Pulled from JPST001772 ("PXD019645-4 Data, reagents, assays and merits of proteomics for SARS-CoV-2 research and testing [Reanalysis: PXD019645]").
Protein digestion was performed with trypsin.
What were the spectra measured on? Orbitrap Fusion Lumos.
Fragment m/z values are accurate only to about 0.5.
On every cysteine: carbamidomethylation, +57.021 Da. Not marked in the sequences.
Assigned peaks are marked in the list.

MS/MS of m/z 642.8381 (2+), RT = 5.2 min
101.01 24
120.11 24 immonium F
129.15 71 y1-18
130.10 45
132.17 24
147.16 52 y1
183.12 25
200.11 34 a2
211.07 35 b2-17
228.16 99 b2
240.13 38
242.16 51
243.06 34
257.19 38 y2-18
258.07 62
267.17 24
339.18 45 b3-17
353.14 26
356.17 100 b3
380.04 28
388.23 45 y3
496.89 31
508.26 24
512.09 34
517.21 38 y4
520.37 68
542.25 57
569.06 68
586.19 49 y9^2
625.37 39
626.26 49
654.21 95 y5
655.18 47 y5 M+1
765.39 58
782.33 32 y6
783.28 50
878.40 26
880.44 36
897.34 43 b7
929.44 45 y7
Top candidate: LNQFQHELQK
Confidence in the match: 99%
Modifications: none
Molecular formula: C57H89N17O17
Monoisotopic mass: 1283.6622 Da
Precursor error: -0.5 ppm
Observed mass: 1283.662 Da